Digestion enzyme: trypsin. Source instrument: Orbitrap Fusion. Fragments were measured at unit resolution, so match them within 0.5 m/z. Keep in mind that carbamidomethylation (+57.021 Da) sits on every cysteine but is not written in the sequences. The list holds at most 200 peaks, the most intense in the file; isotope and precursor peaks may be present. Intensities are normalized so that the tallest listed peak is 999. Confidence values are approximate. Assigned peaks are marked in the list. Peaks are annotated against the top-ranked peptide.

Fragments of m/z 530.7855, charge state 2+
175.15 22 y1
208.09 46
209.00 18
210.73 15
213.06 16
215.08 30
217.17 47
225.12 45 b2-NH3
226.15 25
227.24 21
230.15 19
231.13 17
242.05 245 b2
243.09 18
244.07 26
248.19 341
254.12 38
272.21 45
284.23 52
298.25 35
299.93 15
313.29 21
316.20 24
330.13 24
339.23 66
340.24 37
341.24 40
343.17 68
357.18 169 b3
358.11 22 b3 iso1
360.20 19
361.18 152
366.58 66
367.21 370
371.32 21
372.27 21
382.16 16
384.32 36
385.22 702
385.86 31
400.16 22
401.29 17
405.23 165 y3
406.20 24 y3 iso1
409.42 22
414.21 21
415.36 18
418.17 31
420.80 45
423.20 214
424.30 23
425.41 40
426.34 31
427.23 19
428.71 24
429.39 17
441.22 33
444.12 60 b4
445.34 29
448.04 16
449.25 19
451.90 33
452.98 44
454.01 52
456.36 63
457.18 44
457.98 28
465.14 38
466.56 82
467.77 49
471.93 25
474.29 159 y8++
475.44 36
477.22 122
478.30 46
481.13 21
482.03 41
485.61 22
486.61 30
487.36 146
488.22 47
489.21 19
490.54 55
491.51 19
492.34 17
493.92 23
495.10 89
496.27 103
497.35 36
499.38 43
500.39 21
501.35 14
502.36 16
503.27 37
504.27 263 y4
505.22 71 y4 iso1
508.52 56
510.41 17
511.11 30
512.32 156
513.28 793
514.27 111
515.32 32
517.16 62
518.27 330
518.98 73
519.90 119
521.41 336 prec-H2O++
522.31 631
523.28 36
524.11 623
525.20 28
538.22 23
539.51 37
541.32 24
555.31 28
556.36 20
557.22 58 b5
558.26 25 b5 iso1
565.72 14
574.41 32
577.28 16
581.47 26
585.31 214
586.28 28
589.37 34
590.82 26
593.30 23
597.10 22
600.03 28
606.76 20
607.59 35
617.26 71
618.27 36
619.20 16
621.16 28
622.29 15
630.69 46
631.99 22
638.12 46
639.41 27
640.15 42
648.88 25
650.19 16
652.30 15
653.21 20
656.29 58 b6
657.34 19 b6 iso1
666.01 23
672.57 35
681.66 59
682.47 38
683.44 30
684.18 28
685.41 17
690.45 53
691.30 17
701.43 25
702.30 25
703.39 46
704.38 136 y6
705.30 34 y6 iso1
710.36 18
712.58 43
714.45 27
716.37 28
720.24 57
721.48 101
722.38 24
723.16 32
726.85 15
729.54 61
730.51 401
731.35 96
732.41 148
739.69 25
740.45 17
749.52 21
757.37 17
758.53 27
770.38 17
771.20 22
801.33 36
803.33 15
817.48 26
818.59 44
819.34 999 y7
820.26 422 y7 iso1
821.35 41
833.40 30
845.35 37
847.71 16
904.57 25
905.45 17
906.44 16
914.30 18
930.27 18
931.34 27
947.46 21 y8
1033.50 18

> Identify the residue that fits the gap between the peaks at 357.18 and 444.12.
A gap of 86.94 fits serine (S), residue mass 87.03.

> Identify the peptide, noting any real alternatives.
LQDSLVTER - 0.99

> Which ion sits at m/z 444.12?
Peak at m/z 444.12, assigned b4: the first 4 residues (LQDS), charge 1+.

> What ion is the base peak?
It is y7 at m/z 819.34: the last 7 residues (DSLVTER), charge 1+.

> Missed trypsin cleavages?
Count: 0.

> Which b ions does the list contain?
b2, b3, b4, b5 and b6.